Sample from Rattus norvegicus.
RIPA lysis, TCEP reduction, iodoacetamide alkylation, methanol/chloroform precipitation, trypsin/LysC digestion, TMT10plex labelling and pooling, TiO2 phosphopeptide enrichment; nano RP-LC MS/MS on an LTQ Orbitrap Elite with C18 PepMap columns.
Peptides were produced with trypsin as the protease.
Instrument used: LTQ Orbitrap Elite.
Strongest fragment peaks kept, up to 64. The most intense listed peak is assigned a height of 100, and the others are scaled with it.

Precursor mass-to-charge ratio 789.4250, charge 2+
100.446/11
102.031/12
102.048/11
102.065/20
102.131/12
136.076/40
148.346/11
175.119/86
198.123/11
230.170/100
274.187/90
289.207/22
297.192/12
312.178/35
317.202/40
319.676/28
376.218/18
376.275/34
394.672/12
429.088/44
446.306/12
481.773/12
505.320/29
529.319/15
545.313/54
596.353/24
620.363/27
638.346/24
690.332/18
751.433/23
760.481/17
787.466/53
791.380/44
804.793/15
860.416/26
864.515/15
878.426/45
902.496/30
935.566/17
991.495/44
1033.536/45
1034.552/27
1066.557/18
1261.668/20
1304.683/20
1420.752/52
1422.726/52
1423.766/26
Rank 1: [TMT6plex]-SLDMDSIIAEVR (almost certain)
Elemental formula: C64[13C]4H117N16[15N]O23S | Mass error: +1.3 ppm | Precursor neutral mass: 1576.835 Da
Peaks accounted for: 175.12 = y1, 230.17 = cleaved tag, 274.19 = y2, 289.21 = a1, 317.20 = b1, 545.31 = b3, 787.47 = y7, 791.38 = b5, 902.50 = y8, 991.50 = b7, 1033.54 = y9